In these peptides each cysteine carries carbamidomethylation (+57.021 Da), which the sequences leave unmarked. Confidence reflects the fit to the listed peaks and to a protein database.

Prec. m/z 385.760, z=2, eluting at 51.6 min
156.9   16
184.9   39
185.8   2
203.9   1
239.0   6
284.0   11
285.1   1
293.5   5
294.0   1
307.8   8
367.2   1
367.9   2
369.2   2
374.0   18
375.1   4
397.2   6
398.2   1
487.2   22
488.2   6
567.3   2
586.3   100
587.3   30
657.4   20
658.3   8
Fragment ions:
m/z 374.0: y4+
m/z 487.2: y5+ +L
m/z 586.3: y6+ +V
m/z 293.5: y6++
m/z 657.4: y7+ +A
m/z 184.9: b2+ +IA
m/z 284.0: b3+ +V
m/z 397.2: b4+ +L
m/z 567.3: b6+ +GL
m/z 156.9: a2+
m/z 369.2: a4+
m/z 375.1: y4+ isotope
m/z 398.2: b4+ isotope
m/z 488.2: y5+ isotope
m/z 587.3: y6+ isotope
m/z 658.3: y7+ isotope
Potential peptides:
* IAVLGLGK, 0.99
PTMs: none; Chemical formula: C36H67N9O9; Explained intensity: 93%; Bond coverage: 5 of 7; Measured neutral mass: 769.505 Da; Order taken from the database: G5-L6, G7-K8

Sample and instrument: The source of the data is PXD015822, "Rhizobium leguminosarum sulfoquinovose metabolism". The biological source of the sample is Rhizobium cf. leguminosarum. Digest: trypsin. Mass spectrometer: LTQ Orbitrap Elite. Fragmentation method: CID. Fragment tolerance: 0.5 m/z.